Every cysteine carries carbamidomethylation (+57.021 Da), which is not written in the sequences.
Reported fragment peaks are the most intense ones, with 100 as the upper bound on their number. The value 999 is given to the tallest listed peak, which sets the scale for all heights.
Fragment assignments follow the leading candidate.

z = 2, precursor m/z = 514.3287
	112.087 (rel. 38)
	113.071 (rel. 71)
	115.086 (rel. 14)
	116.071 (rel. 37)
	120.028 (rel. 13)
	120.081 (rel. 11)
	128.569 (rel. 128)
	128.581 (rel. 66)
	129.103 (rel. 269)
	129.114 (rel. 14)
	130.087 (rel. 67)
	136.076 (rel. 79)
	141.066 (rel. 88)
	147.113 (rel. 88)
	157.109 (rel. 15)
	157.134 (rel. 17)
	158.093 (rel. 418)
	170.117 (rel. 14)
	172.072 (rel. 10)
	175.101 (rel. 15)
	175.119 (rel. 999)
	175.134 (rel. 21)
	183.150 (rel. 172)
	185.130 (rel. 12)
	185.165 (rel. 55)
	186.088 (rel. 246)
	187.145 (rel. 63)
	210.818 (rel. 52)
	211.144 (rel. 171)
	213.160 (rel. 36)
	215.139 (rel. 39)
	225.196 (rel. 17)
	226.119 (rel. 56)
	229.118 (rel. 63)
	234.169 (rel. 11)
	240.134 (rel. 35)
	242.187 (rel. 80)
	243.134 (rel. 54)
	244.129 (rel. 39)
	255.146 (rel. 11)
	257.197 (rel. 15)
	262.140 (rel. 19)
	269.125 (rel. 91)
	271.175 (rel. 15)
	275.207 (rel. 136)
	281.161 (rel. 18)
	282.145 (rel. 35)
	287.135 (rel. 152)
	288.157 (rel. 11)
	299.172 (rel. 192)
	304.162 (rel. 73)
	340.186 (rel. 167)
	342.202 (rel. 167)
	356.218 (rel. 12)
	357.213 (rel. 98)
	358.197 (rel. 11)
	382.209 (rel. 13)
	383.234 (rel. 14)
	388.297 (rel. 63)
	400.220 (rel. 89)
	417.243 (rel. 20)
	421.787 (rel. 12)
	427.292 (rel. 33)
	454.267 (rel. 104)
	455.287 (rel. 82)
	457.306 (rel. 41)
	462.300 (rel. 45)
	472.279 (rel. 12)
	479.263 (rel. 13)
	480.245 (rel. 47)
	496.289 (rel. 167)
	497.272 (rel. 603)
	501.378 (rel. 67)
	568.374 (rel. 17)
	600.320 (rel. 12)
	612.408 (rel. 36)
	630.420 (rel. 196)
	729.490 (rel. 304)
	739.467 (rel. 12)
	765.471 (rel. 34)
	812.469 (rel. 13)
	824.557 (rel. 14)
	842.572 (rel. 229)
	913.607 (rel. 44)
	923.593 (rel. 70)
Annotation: 129.103 y1-H2O | 130.087 y1-NH3 | 147.113 y1 | 158.093 a2 | 186.088 b2 | 257.197 y2-H2O | 271.175 a3 | 275.207 y2 | 281.161 b3-H2O | 282.145 b3-NH3 | 299.172 b3 | 342.202 int LVE | 356.218 int EII | 388.297 y3 | 421.787 y7^2 | 455.287 int LVEI | 457.306 y8^2 | 501.378 y4 | 612.408 y5-H2O | 630.420 y5 | 729.490 y6 | 824.557 y7-H2O | 842.572 y7 | 913.607 y8
Shortlist:
1) NALVEIIKK - 0.99
Modified residues: none
Chemical formula: C47H86N12O13
Calculated monoisotopic mass: 1026.6437 Da
Intensity explained: 38%
Bonds covered: 8 of 8
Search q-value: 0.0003
Taxon: Clostridioides difficile

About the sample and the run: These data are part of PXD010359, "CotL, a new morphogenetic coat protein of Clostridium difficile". This one is from Clostridioides difficile 630. The study characterises CotL, a spore coat protein of Clostridioides difficile needed for assembly of the spore coat and exosporium. Shotgun proteomics of purified spores was used to identify spore proteins. Only one run, from strain 630 spores, is deposited here. Recorded for this sample: strain: 630; material: spores; extract: total spore proteins, urea 8 M. Proteolysis was carried out with trypsin. Acquisition details: instrument Q Exactive HF, fragmentation HCD.